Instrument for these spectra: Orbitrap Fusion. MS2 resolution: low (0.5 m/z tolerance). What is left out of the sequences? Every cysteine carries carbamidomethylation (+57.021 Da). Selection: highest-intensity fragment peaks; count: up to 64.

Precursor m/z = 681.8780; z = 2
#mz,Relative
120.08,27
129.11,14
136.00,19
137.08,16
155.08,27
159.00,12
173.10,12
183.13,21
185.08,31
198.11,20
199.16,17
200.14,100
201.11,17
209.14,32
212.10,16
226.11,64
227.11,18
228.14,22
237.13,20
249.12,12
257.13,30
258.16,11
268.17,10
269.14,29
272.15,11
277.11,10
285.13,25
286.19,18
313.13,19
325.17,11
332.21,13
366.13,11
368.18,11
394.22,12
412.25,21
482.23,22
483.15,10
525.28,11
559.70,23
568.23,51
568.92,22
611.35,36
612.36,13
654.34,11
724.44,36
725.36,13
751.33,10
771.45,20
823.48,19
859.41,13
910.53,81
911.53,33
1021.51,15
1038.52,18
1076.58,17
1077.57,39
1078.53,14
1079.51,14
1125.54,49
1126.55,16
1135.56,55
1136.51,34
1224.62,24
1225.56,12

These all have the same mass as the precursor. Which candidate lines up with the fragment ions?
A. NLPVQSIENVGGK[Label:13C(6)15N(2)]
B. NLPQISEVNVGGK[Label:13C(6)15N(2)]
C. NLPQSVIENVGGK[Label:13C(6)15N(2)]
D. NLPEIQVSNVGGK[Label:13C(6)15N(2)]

C
Match counts for b and y ions: 12 for A, 11 for B, 15 for C and 12 for D.

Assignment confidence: almost certain, 99%
Fragment ions: y1 = 155.08, a2 = 200.14, y2 = 212.10, b2 = 228.14, y3 = 269.14, b3 = 325.17, y4 = 368.18, y8 2+ = 412.25, y5 = 482.23, y5 isotope = 483.15, y11 2+ = 568.23, y6 = 611.35, y6 isotope = 612.36, y7 = 724.44, y7 isotope = 725.36, y8 = 823.48, y9 = 910.53, y9 isotope = 911.53, y10-NH3 = 1021.51, y10 = 1038.52, b10-H2O = 1076.58, b10-NH3 = 1077.57, b10-NH3 isotope = 1078.53, y11 = 1135.56, y11 isotope = 1136.51